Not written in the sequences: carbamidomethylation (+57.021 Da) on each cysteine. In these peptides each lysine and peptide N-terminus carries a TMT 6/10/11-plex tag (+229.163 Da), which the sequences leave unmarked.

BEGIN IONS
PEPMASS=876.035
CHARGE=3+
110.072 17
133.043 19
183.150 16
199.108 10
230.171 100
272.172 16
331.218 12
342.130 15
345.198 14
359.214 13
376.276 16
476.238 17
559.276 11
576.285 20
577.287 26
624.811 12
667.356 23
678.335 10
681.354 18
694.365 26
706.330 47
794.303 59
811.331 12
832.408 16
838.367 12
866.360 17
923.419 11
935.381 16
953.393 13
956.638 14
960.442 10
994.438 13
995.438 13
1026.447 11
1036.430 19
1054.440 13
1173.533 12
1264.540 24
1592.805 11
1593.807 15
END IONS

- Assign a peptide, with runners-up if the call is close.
  DMTECSTPLPEDCS[Phospho]PTHSPR (confidence 98%)

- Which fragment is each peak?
  tag ion 230.171; b4+ 706.330; b3+ 577.287; y6+ 694.365; b7-H2O+ 1036.430; imm. C(cam) 133.043; b5+ 866.360; b2+ 476.238; imm. H 110.072; b6-H2O+ 935.381; y2+ 272.172; internal PED 342.130; b1+ 345.198; b6+ 953.393; b7+ 1054.440; a5+ 838.367; b3-H2O+ 559.276; a7+ 1026.447; y8-H3PO4+ 923.419; a4+ 678.335

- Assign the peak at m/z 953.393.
  What appears at m/z 953.393 is b6+, namely the first 6 residues (DMTECS), charge 1+.

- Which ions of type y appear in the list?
  y2 and y6.